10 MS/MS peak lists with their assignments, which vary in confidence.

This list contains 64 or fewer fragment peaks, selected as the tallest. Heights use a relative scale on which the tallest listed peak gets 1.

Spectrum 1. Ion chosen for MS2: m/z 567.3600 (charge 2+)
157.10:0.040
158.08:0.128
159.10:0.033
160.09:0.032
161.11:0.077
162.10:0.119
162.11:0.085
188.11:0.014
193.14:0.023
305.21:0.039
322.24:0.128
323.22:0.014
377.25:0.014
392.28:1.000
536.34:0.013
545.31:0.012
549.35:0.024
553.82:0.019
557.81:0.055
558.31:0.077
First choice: no confident match

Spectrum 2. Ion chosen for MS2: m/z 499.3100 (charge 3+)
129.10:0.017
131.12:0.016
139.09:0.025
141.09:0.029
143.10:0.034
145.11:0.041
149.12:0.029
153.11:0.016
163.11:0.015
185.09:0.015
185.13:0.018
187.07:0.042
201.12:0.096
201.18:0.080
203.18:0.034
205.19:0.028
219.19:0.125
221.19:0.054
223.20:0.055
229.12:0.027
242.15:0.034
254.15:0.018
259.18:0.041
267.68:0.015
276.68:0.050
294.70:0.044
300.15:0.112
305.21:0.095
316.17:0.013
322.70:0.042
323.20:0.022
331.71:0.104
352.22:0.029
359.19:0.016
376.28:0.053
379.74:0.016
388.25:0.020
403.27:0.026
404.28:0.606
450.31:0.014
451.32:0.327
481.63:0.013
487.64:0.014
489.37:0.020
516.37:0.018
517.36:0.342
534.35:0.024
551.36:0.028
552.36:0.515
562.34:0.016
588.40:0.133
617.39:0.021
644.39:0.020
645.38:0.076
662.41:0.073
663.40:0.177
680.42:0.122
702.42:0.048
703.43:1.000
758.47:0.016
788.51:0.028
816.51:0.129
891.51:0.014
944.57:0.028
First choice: [iTRAQ8plex]-IVALDASAK[iTRAQ8plex]
Match confidence: 25%
Runners-up: [iTRAQ8plex]-IVADLASAK[iTRAQ8plex] 10%
Ions assigned under the best match: 451.32 = y1; 680.42 = y4; 517.36 = b2; 588.40 = b3; 816.51 = b5; 662.41 = y4-H2O; 663.40 = y4-NH3; 331.71 = y4-H2O^2; 891.51 = y6-NH3; 489.37 = a2; 788.51 = a5; 300.15 = int. ALD; 305.21 = intact tag

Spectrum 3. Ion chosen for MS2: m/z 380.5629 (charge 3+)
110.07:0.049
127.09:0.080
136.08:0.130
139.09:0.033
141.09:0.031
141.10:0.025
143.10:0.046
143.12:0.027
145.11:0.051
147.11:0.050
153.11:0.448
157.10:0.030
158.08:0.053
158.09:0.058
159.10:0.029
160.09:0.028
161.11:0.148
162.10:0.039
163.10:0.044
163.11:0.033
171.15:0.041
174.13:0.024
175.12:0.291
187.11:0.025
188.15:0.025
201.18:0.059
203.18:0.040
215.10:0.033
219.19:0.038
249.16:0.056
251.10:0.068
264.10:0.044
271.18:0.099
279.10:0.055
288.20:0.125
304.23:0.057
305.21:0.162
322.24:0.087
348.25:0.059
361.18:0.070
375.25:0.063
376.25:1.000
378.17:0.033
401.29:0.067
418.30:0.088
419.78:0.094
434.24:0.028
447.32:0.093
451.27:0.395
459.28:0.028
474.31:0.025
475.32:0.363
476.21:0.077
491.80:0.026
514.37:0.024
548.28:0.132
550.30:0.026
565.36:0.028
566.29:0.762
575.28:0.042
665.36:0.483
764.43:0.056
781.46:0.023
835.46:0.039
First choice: [iTRAQ8plex]-AVVDYIR
Match confidence: 95%
Ions assigned: 175.12 = y1; 288.20 = y2; 451.27 = y3; 566.29 = y4; 665.36 = y5; 764.43 = y6; 376.25 = b1; 475.32 = b2; 158.09 = y1-NH3; 271.18 = y2-NH3; 434.24 = y3-NH3; 548.28 = y4-H2O; 348.25 = a1; 447.32 = a2; 187.11 = int. VD-CO; 215.10 = int. VD; 251.10 = int. DY-CO; 279.10 = int. DY; 378.17 = int. VDY; 136.08 = Imm-Y

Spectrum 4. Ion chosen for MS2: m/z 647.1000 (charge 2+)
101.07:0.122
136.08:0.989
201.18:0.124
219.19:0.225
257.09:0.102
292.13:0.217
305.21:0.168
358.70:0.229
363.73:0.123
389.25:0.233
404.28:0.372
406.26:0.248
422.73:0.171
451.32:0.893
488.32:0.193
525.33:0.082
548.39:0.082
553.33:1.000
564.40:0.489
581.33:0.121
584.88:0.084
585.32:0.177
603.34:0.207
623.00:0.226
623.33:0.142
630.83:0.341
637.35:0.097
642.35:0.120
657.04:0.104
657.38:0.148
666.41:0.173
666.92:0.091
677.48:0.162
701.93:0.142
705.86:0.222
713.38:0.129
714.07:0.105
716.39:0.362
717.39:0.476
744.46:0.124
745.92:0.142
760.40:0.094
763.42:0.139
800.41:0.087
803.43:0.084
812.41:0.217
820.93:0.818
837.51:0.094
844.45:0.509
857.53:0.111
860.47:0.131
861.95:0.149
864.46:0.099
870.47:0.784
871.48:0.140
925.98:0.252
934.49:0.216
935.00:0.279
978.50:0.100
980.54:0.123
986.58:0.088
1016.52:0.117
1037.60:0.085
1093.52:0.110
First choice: no peptide assigned

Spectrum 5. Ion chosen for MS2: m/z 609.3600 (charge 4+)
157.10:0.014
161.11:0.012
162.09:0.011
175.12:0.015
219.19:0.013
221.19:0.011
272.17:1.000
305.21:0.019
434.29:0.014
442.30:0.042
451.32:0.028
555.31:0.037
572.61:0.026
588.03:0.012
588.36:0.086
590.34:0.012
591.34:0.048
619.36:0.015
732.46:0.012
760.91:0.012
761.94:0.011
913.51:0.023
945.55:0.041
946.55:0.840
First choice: unassigned

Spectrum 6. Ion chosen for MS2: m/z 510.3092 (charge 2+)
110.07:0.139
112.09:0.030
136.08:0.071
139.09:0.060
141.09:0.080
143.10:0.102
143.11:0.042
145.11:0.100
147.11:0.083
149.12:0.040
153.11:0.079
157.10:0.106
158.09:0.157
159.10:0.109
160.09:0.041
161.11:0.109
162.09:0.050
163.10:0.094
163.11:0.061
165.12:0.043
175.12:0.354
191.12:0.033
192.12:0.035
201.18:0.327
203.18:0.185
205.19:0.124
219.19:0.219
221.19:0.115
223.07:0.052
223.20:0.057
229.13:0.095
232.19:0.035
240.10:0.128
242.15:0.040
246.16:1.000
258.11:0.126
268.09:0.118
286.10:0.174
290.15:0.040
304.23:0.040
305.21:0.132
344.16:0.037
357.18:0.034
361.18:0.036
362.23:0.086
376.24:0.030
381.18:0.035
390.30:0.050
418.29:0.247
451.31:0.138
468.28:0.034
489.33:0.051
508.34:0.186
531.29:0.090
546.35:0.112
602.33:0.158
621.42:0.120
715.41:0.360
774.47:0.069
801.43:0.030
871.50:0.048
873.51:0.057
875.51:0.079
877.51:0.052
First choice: [iTRAQ8plex]-IAGLDAR
Match confidence: 70%
Runners-up: [iTRAQ8plex]-LAGIDAR 10%
Ions assigned under the best match: 175.12 = y1; 246.16 = y2; 361.18 = y3; 531.29 = y5; 602.33 = y6; 418.29 = b1; 489.33 = b2; 546.35 = b3; 774.47 = b5; 158.09 = y1-NH3; 229.13 = y2-NH3; 344.16 = y3-NH3; 390.30 = a1; 242.15 = int. AGL; 357.18 = int. AGLD; 112.09 = Imm-R-NH3

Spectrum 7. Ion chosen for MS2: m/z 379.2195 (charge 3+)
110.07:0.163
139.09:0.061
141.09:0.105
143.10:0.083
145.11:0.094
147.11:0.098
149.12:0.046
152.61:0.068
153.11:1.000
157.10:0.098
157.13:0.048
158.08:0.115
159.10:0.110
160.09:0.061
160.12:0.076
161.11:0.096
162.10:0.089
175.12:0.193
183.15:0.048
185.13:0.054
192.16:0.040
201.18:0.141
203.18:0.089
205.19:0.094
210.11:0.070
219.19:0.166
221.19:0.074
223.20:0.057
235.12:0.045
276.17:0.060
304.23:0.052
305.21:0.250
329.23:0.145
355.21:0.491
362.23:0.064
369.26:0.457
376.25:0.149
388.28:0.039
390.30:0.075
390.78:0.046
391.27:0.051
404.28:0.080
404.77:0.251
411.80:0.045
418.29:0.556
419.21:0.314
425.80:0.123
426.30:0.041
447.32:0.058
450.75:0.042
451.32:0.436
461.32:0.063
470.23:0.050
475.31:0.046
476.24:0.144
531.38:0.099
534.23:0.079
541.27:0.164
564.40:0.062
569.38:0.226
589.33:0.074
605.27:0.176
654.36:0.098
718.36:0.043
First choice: [iTRAQ8plex]-ILADPM[Oxidation]R
Match confidence: 70%
Ions assigned: 175.12 = y1; 419.21 = y3; 210.11 = y3^2; 534.23 = y4; 605.27 = y5; 718.36 = y6; 418.29 = b1; 531.38 = b2; 355.21 = y3-CH4SO; 470.23 = y4-CH4SO; 541.27 = y5-CH4SO; 654.36 = y6-CH4SO; 390.30 = a1

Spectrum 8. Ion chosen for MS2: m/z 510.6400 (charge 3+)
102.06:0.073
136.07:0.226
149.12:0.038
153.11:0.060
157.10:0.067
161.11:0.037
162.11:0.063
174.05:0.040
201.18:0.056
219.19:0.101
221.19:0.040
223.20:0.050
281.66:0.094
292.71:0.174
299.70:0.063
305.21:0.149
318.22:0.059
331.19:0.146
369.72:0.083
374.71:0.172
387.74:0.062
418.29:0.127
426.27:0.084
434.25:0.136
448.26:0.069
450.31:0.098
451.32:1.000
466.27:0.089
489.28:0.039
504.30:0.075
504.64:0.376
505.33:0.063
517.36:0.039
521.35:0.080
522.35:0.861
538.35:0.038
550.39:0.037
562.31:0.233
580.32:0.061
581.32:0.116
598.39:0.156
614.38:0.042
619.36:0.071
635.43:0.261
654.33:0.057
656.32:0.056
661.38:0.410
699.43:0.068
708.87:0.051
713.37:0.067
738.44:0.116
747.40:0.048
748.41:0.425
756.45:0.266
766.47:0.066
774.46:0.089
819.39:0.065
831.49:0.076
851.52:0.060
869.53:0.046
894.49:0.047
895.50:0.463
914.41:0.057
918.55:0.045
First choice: [iTRAQ8plex]-SINEFIAK[iTRAQ8plex]
Match confidence: 75%
Ions assigned: 451.32 = y1; 522.35 = y2; 635.43 = y3; 318.22 = y3^2; 505.33 = b2; 619.36 = b3; 748.41 = b4; 504.64 = parent-H2O^3; 102.06 = Imm-E; 305.21 = intact tag

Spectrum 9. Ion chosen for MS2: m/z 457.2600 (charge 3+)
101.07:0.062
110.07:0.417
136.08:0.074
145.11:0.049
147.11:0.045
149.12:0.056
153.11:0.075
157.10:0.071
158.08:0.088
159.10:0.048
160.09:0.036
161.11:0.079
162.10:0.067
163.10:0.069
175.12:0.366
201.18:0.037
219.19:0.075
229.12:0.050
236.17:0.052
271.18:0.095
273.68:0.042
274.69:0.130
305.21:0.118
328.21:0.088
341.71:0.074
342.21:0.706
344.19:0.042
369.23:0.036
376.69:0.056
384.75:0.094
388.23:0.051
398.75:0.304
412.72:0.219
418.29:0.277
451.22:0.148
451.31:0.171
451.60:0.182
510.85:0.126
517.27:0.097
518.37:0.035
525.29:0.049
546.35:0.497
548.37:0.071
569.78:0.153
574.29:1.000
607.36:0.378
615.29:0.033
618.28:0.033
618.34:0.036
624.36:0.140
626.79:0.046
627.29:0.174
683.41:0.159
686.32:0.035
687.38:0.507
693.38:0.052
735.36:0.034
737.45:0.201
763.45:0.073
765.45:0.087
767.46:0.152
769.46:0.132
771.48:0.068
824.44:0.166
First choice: [iTRAQ8plex]-IQHLGEVNR
Match confidence: 75%
Ions assigned: 175.12 = y1; 388.23 = y3; 517.27 = y4; 574.29 = y5; 687.38 = y6; 344.19 = y6^2; 824.44 = y7; 412.72 = y7^2; 418.29 = b1; 546.35 = b2; 683.41 = b3; 342.21 = b3^2; 398.75 = b4^2; 518.37 = a2; 451.60 = parent-NH3^3; 229.12 = int. EV; 101.07 = Imm-Q; 110.07 = Imm-H; 305.21 = intact tag

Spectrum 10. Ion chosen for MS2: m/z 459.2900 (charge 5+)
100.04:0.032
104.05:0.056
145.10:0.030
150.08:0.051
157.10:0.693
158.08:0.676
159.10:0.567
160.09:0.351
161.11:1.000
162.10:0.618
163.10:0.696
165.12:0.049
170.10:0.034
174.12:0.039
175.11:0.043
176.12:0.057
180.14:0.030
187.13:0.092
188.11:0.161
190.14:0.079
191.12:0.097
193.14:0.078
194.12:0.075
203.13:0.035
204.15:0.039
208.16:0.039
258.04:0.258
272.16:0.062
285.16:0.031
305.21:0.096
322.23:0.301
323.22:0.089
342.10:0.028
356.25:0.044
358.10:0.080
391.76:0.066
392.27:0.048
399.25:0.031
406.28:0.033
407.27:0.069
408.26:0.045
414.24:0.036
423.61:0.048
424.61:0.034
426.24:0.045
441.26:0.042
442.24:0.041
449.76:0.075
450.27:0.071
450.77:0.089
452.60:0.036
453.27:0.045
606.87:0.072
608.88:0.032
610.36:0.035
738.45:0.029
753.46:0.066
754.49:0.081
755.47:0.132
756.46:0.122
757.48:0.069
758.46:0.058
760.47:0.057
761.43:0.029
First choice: none found

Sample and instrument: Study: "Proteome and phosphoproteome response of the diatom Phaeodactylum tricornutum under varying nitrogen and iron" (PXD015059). Derived from Phaeodactylum tricornutum. Digested with trypsin. Instrument of acquisition: LTQ Orbitrap Velos.